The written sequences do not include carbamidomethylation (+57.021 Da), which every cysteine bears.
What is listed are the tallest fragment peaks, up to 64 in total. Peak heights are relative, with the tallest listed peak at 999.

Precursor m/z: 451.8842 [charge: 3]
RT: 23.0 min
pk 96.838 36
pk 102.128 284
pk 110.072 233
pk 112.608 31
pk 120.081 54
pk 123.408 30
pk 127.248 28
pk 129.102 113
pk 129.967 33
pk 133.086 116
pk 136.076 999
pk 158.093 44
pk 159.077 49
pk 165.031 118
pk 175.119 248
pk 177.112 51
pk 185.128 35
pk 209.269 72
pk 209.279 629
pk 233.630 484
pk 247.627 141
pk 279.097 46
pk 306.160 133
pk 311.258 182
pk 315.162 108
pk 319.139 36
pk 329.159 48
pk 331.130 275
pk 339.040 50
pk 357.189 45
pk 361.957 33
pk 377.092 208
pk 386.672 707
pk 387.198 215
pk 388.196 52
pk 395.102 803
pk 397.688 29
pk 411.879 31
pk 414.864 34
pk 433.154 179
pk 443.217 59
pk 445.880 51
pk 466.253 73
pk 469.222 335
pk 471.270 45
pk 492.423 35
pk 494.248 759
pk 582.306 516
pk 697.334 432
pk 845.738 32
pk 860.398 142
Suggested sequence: AREHYDLYMR (confidence 0.99)
Formula: C59H88N18O17S
Theoretical neutral mass: 1352.6296 Da
Error: +0.9 ppm
Backbone bonds with an ion: 7 of 9
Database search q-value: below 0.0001
Species: Cupriavidus necator
Measured neutral mass: 1352.631 Da
Residues whose order the peaks leave open: A1-E3
Ion assignments:
* 175.119 = y1
* 306.160 = y2
* 469.222 = y3
* 582.306 = y4
* 697.334 = y5
* 860.398 = y6
* 357.189 = b3
* 494.248 = b4
* 247.627 = b4^2
* 329.159 = b5^2
* 386.672 = b6^2
* 443.217 = b7^2
* 158.093 = y1-NH3
* 466.253 = a4
* 445.880 = p-H2O^3
* 279.097 = internal YD
* 110.072 = H immonium
* 136.076 = Y immonium

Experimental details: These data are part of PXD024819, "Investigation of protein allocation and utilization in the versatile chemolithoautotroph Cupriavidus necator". Taxonomy: Cupriavidus necator H16. Proteins were cut into peptides with trypsin. Fragmentation: HCD; instrument: Q Exactive HF.